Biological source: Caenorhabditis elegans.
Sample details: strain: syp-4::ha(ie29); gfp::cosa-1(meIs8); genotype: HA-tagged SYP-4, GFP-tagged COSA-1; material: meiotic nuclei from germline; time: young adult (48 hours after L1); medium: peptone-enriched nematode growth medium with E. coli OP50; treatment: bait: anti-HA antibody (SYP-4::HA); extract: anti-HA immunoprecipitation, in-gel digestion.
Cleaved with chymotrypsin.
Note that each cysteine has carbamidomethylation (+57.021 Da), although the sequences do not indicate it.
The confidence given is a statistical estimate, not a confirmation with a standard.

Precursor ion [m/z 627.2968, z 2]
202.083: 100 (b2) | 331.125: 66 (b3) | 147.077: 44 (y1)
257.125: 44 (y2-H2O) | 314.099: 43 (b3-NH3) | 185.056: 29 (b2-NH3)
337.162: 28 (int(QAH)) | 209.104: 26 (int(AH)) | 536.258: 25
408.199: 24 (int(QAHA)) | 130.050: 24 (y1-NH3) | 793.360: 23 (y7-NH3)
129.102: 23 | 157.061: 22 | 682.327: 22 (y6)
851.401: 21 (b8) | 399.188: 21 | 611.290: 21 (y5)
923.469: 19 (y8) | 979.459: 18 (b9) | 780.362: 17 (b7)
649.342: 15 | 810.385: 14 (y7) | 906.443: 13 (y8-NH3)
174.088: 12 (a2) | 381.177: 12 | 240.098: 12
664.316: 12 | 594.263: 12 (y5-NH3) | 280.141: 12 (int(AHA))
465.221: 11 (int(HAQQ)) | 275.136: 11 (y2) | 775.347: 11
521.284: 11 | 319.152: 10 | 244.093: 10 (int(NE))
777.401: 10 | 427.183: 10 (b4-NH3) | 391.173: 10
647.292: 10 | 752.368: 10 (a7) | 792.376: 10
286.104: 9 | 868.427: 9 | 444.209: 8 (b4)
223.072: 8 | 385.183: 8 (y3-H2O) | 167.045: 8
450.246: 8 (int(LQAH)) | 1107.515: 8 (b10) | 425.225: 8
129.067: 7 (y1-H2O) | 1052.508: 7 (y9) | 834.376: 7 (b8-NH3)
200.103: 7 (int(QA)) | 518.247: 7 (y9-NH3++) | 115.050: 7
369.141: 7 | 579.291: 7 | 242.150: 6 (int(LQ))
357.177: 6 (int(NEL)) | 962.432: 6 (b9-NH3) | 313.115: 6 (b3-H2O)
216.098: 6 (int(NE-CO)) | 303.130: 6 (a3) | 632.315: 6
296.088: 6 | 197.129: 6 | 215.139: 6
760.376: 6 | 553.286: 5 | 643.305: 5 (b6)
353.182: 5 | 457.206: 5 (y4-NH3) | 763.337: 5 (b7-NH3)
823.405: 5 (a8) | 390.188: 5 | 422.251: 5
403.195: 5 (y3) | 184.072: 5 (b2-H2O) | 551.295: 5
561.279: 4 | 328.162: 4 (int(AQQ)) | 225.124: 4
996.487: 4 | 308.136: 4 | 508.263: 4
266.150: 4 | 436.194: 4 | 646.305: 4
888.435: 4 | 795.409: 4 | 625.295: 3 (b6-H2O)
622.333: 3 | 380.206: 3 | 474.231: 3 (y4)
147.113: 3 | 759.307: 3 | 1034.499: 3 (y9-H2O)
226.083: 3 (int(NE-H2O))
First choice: SNELQAHAQQQ (confidence 99%)
Calculated monoisotopic mass: 1252.5796 Da
Precursor error: -0.5 ppm
Protein: DNA-directed RNA polymerase RpoA/D/Rpb3-type domain-containing protein (rpb-3, Q93338)
Protein positions: 272-282
Measured neutral mass: 1252.579 Da